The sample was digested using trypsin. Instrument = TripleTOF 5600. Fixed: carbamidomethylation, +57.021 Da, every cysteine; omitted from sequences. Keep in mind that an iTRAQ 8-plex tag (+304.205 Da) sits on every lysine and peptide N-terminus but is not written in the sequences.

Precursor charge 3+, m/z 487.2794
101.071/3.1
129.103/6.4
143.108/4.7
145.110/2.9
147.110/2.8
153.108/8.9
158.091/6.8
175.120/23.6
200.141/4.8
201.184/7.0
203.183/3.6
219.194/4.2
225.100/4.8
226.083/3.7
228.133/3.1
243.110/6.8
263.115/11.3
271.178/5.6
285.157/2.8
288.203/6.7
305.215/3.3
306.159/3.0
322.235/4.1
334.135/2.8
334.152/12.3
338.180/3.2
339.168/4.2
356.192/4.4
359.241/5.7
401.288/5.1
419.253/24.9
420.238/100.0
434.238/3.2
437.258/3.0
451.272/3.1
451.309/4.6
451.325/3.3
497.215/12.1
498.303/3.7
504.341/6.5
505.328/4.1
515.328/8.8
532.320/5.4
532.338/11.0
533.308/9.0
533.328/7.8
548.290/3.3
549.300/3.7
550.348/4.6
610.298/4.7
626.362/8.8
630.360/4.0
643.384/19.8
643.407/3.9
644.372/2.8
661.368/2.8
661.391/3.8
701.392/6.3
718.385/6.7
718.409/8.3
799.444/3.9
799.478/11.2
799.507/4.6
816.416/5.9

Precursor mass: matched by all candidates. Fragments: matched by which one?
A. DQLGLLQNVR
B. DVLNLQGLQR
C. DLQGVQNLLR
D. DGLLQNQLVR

The answer is DLQGVQNLLR, option C. Series b and y, matched ions: 6 for A, 2 for B, 10 for C and 3 for D.

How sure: 99%
Ions assigned: 101.071: imm Q, 158.091: y1-NH3, 175.120: y1, 200.141: int. VQ-CO, 228.133: int. VQ, 243.110: int. QN, 271.178: y2-NH3, 285.157: int. QGV, 288.203: y2, 305.215: whole tag, 356.192: int. QNL, 401.288: y3, 420.238: b1, 498.303: y4-NH3, 505.328: a2, 515.328: y4, 533.328: b2, 626.362: y5-NH3, 643.384: y5, 661.391: b3, 718.409: b4, 799.478: y7